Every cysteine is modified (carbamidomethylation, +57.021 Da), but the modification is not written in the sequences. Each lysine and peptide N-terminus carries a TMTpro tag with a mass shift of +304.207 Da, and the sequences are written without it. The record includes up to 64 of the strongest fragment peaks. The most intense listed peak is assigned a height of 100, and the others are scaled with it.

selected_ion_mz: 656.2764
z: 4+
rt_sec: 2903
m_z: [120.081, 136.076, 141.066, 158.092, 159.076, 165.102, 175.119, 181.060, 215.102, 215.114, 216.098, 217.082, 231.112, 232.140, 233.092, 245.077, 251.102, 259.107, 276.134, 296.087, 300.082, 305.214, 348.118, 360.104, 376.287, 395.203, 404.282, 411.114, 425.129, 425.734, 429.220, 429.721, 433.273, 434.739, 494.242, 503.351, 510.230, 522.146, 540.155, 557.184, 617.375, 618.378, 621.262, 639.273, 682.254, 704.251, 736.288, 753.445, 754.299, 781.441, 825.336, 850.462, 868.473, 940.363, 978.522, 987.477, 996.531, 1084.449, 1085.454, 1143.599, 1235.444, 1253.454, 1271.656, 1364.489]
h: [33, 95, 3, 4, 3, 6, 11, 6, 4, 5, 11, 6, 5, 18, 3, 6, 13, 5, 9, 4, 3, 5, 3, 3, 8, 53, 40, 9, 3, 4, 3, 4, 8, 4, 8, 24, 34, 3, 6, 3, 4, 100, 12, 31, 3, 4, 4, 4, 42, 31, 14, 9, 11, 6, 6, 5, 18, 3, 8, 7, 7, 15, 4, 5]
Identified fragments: Imm-F at 120.081; Imm-Y at 136.076; y1-NH3 at 158.092; y1 at 175.119; internal VD at 215.102; y2-NH3 at 215.114; internal SQ at 216.098; internal DE-CO at 217.082; y2 at 232.140; internal YS-H2O at 233.092; internal DE at 245.077; internal YS at 251.102; internal QF at 276.134; cleaved tag at 305.214; internal DED at 360.104; a1 at 376.287; y3 at 395.203; b1 at 404.282; b2 at 503.351; y4 at 510.230; b3 at 618.378; y5-H2O at 621.262; y5 at 639.273; y6-H2O at 736.288; a4 at 753.445; y6 at 754.299; b4 at 781.441; y7 at 825.336; b5-H2O at 850.462; b5 at 868.473; y8 at 940.363; b6-H2O at 978.522; b6 at 996.531; b7 at 1143.599; y11-H3PO4 at 1253.454; b8 at 1271.656
Best match: VVDYSQFQES[+79.9663]DDADEDYGR - 0.99
Chemical formula: C102[13C]7H158N25[15N]2O46P | Theoretical neutral mass: 2621.0767 Da | Bond coverage: 16 of 18 | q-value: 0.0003 | Measured neutral mass: 2621.076 Da | Order taken from the database: E9-D11

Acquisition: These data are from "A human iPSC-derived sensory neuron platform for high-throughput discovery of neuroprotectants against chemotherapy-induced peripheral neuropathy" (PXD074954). Species sampled: Homo sapiens. Proteolytic enzyme: trypsin. MS/MS on Orbitrap Ascend, fragmentation by HCD.